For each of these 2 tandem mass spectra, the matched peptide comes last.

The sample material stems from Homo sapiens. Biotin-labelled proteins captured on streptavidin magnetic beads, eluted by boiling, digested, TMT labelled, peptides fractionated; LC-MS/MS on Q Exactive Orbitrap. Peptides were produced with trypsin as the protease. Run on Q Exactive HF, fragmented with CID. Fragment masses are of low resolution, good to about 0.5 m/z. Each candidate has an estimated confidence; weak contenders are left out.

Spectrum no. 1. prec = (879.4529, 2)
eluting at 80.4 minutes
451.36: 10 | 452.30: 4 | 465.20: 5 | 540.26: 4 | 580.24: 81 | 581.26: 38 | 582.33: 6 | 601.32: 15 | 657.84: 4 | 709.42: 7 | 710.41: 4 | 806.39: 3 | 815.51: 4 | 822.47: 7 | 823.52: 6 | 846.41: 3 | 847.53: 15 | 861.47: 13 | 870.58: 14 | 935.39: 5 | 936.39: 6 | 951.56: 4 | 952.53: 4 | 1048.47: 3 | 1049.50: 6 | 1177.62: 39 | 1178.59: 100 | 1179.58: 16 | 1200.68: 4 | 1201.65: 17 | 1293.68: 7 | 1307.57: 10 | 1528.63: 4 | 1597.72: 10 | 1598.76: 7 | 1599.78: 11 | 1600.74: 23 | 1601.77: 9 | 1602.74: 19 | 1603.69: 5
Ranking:
1. (tmtpro)-C(cam)DPEELEEK(tmtpro) isolated at M+1 (0.99)
Modifications: a TMTpro tag on the N-terminus, carbamidomethylation on C1 and a TMTpro tag on K9
Molecular formula: C62[13C]14H123N13[15N]4O27S
Backbone bonds with an ion: 6 of 8
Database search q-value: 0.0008
Protein match: Endoribonuclease Dicer (DICER1, Q9UPY3)
Peaks accounted for:
- y1, 451.36
- y1 iso1, 452.30
- b1, 465.20
- b2, 580.24
- b2 iso1, 581.26
- y3, 709.42
- y3 iso1, 710.41
- b4, 806.39
- y4, 822.47
- b5, 935.39
- y5, 951.56
- b6, 1048.47
- y7, 1177.62

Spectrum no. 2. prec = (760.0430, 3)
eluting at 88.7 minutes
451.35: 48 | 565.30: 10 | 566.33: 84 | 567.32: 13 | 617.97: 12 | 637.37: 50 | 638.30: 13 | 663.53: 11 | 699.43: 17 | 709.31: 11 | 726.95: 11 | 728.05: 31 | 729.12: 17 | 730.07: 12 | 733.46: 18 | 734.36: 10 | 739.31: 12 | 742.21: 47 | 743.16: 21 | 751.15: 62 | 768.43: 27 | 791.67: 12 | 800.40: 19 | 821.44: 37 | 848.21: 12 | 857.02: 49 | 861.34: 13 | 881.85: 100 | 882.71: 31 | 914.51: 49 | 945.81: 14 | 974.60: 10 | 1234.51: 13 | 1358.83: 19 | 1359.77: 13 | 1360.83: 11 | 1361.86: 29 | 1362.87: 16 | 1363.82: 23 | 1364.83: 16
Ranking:
1. LEYNYNSHNVYIMADK(tmtpro) (0.90)
Modifications: a TMTpro tag on K16
Molecular formula: C96[13C]7H153N23[15N]2O31S
Precursor mass error: +0.5 ppm
Backbone bonds with an ion: 6 of 15
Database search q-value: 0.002
Protein match: Green fluorescent protein (GFP, P42212)
Peaks accounted for:
- y1, 451.35
- y2, 566.33
- y2 iso1, 567.32
- b10²⁺, 617.97
- y3, 637.37
- y3 iso1, 638.30
- b11²⁺, 699.43
- y4, 768.43
- b13²⁺, 821.44
- b14²⁺, 857.02
- b15²⁺, 914.51
- b10, 1234.51